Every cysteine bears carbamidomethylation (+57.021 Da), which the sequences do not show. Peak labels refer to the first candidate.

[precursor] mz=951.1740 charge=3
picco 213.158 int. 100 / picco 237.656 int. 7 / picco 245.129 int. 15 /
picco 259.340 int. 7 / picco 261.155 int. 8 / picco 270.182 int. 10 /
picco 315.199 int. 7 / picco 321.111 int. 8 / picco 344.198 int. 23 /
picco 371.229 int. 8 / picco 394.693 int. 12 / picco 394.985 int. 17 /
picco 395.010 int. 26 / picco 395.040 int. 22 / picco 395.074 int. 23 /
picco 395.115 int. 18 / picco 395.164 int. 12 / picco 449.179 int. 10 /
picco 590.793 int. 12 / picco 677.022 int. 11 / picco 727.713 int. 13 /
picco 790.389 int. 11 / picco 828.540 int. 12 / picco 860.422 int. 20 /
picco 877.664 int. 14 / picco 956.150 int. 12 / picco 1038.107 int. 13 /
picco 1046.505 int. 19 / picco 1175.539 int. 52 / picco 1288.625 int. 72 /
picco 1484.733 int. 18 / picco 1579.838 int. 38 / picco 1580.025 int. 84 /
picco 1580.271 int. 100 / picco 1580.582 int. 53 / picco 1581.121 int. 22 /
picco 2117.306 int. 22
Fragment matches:
- 213.158: b2
- 1288.625: y10
- 1175.539: y9
- 344.198: internal PFV
- 860.422: y7
- 1046.505: y8
- 270.182: internal IVG
- 371.229: internal IVGT
Peptide call: VLIVGTPFVITYM(+15.99)IIEWANEENKR
Posterior probability: 60%
Runners-up: something else [40%]
Observed mass: 2850.500 Da

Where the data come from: Source species: Schistosoma mansoni. Sample details: material: esophageal fragment; time: adult, 45 days after mouse infection. Digestion was done with trypsin.